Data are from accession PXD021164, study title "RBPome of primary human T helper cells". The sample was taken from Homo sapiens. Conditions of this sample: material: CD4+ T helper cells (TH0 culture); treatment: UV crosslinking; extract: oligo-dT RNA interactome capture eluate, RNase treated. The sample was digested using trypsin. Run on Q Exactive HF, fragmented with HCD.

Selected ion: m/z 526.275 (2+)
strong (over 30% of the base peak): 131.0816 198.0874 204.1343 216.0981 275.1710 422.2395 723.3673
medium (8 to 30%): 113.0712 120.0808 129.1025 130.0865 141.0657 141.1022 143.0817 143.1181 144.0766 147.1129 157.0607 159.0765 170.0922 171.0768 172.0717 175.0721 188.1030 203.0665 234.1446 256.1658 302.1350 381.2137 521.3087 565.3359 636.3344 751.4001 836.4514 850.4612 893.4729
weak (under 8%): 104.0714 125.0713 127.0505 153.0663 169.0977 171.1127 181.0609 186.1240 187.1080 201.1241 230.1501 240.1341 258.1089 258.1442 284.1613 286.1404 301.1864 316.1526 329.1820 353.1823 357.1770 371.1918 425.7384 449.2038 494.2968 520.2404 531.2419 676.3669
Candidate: (cam)-ASLSDIGFGK
Conf.: leaning
Peaks accounted for:
b2 216.0981
y7 723.3673
y2 204.1343
b2-H2O 198.0874
y5 521.3087
y8 836.4514
a2 188.1030
y1-H2O 129.1025
imm. F 120.0808
y6 636.3344
y1-NH3 130.0865
y1 147.1129
y2-H2O 186.1240
b3 329.1820
b5 531.2419
y2-NH3 187.1080
a3 301.1864
int(DIG) 286.1404
int(LSD) 316.1526
y7-H2O 2+ 353.1823